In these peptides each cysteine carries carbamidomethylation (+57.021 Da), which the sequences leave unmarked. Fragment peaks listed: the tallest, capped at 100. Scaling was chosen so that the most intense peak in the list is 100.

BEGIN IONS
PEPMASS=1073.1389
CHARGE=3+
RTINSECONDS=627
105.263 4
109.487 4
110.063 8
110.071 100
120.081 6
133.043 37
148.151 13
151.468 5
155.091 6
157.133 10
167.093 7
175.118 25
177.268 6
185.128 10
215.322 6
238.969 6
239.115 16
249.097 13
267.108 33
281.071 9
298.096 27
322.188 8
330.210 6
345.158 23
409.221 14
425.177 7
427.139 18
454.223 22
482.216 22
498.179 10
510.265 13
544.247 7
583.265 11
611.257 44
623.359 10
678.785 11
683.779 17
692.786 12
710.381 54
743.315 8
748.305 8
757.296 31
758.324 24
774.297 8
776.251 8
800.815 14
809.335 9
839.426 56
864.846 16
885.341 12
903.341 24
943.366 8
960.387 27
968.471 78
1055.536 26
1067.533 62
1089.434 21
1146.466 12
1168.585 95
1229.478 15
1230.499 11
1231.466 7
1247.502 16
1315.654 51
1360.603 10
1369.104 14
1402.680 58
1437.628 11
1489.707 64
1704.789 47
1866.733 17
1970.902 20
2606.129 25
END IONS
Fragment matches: [(110.071, "immonium H"), (120.081, "immonium F"), (133.043, "immonium C(cam)"), (157.133, "a2+"), (175.118, "y1+"), (185.128, "b2+"), (239.115, "int. TH"), (249.097, "int. HE-H2O"), (267.108, "int. HE"), (298.096, "int. CH"), (322.188, "y2+"), (345.158, "b3+"), (409.221, "y3+"), (425.177, "int. EGTH"), (427.139, "int. CHE"), (454.223, "a4+"), (482.216, "b4+"), (498.179, "int. ACHE"), (510.265, "y4+"), (583.265, "a5+"), (611.257, "b5+"), (623.359, "y5+"), (683.779, "b12-H2O++"), (692.786, "b12++"), (710.381, "y6+"), (748.305, "b13-H2O++"), (757.296, "b13++"), (758.324, "b6+"), (800.815, "b14++"), (839.426, "y7+"), (864.846, "b15++"), (943.366, "b17-NH3++"), (960.387, "b8+"), (968.471, "y8+"), (1067.533, "y9+"), (1089.434, "b9+"), (1146.466, "b10+"), (1168.585, "y10+"), (1229.478, "b11-H2O+"), (1247.502, "b11+"), (1315.654, "y11+"), (1402.680, "y12+"), (1489.707, "y13+"), (1704.789, "y15+"), (1970.902, "y17+")]
Peptide call: LACHEFSDEGTHESQSSFTVEESITSFR, 0.99
Precursor mass error: +0.2 ppm; Matched intensity: 82%; Backbone bonds with an ion: 25 of 27; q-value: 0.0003; Residues whose order the peaks leave open: L1-A2, S7-D8

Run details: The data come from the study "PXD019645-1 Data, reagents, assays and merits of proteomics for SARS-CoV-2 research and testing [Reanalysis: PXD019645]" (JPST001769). The protein sample was treated with trypsin for digestion. Spectra from Orbitrap Fusion Lumos.